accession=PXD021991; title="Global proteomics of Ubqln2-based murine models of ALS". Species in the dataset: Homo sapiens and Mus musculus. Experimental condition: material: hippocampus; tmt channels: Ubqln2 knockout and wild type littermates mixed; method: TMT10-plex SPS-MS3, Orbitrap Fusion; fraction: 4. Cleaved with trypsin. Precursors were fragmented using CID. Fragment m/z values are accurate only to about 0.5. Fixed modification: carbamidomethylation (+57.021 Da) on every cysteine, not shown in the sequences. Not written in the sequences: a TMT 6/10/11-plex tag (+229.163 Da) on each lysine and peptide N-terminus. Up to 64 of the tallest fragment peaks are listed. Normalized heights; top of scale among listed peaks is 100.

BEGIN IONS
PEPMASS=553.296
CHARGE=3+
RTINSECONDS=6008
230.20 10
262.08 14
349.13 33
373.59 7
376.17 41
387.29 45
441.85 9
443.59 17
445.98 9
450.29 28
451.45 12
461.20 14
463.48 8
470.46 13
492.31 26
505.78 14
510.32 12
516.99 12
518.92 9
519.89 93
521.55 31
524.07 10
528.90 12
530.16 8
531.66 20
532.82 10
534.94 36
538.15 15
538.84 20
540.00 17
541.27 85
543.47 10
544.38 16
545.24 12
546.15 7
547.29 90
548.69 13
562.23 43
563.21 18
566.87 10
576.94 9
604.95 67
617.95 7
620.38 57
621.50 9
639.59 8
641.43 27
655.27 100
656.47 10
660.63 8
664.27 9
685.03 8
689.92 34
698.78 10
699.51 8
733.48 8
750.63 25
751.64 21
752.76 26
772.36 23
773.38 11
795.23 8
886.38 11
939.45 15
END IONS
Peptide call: VATYMSGVGLTSSR (0.98)
PTMs: only the fixed ones
Theoretical neutral mass: 1656.8708 Da
Share of listed intensity explained: 41%
Cleavages seen: 7 of 13
Protein's organism: Mus musculus
Precursor neutral mass: 1656.866 Da
Peak labels: 262.08 y2+, 349.13 y3+, 450.29 y4+, 470.46 b7++, 519.89 b8++, 547.29 parent-H2O+++, 604.95 b10++, 620.38 y6+, 621.50 y6+ 13C, 655.27 b11++, 664.27 b4+, 689.92 b12-H2O++, 698.78 b12++, 795.23 b5+, 939.45 b7+